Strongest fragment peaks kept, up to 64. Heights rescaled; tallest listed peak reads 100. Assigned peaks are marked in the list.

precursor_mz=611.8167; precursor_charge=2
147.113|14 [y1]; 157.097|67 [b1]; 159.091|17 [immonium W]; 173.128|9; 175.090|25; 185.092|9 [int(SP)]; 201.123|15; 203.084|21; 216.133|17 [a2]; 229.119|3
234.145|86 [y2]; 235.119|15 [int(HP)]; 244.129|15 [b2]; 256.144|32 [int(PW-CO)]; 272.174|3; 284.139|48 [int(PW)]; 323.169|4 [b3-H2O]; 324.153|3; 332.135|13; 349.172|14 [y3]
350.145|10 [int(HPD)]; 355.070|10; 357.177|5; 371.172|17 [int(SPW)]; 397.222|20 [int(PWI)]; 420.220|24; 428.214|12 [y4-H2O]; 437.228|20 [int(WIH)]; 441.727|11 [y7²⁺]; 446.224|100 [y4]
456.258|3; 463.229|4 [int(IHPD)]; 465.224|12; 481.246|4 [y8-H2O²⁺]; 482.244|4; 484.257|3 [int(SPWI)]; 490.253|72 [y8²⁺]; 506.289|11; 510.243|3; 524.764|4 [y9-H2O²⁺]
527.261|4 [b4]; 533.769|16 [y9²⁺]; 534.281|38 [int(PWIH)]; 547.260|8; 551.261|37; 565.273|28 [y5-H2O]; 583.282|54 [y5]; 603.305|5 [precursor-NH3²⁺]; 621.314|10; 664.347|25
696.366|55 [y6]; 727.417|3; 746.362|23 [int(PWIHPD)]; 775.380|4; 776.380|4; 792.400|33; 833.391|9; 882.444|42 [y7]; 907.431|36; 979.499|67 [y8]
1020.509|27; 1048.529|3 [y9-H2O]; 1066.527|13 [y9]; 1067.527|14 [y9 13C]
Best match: (carb)-LSPWIHPDSK
Match probability: 0.90
Modifications: carbamylation on the N-terminus
Chemical formula: C56H83N15O16
Calculated mass: 1221.6142 Da
Intensity explained: 73%
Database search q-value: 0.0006
Order taken from the database: none

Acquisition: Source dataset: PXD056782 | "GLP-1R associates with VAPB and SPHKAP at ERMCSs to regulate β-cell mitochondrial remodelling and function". The sample comes from Rattus norvegicus. enzyme=trypsin. Run on Q Exactive, fragmented with HCD.